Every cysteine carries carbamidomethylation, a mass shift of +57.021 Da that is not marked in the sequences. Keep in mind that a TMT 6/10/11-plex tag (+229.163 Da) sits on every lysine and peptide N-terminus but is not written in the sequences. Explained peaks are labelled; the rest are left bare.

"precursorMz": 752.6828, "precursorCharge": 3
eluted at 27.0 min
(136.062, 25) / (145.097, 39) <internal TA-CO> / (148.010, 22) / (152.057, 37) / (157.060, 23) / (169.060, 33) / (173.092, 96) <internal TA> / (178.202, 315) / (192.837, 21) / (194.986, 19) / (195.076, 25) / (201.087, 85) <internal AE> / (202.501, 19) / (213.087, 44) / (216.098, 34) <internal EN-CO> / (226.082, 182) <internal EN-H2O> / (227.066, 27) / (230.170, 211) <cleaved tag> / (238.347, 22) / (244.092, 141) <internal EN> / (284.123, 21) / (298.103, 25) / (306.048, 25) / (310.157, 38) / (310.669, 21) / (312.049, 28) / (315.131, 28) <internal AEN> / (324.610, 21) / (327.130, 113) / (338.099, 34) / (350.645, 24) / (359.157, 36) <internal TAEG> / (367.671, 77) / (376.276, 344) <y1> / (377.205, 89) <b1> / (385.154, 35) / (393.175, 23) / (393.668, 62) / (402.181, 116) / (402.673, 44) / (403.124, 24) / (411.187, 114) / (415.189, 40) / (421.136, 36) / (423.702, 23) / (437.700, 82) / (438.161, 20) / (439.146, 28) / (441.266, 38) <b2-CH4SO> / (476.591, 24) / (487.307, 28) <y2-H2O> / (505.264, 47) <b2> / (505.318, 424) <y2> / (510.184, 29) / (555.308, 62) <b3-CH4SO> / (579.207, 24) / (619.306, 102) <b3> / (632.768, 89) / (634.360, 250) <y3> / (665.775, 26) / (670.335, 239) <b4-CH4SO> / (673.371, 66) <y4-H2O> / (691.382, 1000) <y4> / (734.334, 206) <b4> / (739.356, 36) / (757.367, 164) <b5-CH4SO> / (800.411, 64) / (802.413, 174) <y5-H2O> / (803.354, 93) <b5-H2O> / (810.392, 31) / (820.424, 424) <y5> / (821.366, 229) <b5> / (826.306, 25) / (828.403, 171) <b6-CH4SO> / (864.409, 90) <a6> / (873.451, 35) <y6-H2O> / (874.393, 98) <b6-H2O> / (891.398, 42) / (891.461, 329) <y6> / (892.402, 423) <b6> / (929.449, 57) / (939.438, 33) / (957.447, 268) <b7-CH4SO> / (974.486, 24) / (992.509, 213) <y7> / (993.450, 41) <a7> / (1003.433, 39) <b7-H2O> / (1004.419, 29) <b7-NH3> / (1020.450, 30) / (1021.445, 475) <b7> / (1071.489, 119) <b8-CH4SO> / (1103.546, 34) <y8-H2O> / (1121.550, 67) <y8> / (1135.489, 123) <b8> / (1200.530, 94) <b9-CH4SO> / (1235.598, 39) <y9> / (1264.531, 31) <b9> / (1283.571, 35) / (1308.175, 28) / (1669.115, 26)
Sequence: M[Oxidation]QNDSAENETAEGEEK
Assignment confidence: 99%
Other contenders: none close
Formula: C84[13C]8H148N22[15N]2O39S
Monoisotopic mass: 2255.0265 Da
Precursor error: +0.0 ppm
Backbone bonds with an ion: 15 of 15
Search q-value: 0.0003
Protein: Caldesmon 1 (Cald1, E9QA15)
Taxon: Mus musculus
Order not fixed by the main ion series: none

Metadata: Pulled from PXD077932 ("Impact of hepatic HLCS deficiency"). The sample originates from Mus musculus. Sample details: run type: fraction series; material: liver; genotype: Hlcs floxed; time: 24 h fasted; tmt mix: eGFP-injected control and iCre-injected Hlcs liver knockout; fraction: 18. Protein digestion was performed with trypsin. Instrument and fragmentation method: Orbitrap Fusion Lumos, HCD.